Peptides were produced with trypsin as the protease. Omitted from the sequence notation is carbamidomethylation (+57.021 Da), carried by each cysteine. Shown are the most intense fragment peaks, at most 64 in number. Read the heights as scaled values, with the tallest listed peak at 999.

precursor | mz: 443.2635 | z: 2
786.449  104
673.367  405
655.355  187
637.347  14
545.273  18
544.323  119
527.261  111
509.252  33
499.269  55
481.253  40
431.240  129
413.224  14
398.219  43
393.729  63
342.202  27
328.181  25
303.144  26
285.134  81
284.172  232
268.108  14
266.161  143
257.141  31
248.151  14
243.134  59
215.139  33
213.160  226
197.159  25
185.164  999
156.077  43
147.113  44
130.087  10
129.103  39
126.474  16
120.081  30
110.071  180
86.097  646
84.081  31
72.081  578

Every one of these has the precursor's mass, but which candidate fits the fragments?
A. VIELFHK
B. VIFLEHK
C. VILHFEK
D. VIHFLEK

A - VIELFHK. Tally of matched b and y ions: 9 for A, 6 for B, 5 for C and 5 for D.

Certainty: very strong
Fragment annotation:
y(1): 147.113
y(2): 284.172
y(3): 431.240
y(4): 544.323
y(5): 673.367
y(6): 786.449
y(6) 2+: 393.729
b(2): 213.160
b(3): 342.202
y(1)-H2O: 129.103
y(1)-NH3: 130.087
y(2)-H2O: 266.161
y(5)-H2O: 655.355
y(5)-H2O 2+: 328.181
a(2): 185.164
internal-IE-CO: 215.139
internal-IE: 243.134
internal-FH-CO: 257.141
internal-FH: 285.134
internal-LFH: 398.219
internal-ELFH: 527.261
imm V: 72.081
imm K-NH3: 84.081
imm L/I: 86.097
imm H: 110.071
imm F: 120.081